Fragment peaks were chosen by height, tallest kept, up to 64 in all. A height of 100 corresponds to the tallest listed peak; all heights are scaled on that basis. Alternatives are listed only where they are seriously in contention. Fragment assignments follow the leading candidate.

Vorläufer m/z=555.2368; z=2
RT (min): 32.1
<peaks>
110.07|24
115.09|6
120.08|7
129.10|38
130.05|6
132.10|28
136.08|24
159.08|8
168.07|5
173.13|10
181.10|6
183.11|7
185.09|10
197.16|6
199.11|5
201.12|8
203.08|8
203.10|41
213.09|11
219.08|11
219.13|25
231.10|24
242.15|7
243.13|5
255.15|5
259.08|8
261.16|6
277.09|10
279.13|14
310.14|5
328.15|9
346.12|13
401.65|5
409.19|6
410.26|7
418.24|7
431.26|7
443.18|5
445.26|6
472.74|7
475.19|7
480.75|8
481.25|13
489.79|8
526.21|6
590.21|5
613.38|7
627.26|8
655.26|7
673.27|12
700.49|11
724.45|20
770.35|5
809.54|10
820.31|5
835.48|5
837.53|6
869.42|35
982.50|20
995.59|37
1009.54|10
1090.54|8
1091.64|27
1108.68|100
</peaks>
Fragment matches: 132.10: y1, 201.12: y2-18, 203.10: a2, 213.09: b2-18, 219.13: y2, 231.10: b2, 310.14: PTE-18 internal, 328.15: PTE internal, 346.12: b3, 443.18: b4, 475.19: PTEM(+15.99) internal, 526.21: b5-18, 655.26: b6-18, 673.27: b6, 820.31: b7
Plausible peptides:
1. TEDPTEM(+15.99)ASL - confident
Monoisotopic mass: 1108.4594 Da
Explained intensity: 25%
Bond coverage: 7 of 9
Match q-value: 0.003
Protein: Protein FAM174C (FAM174C, Q9BVV8)
Location: 109-118
Organism: Homo sapiens

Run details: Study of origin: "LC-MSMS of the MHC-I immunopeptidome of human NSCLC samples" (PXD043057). Sampled organism(s): Homo sapiens. The sample: material: lung tumor tissue; clinical group: non-small cell lung carcinoma; extract: MHC class I immunoprecipitation (W6/32), eluted peptides. Which protease was used? None; the peptides were measured undigested. Which instrument? orbitrap.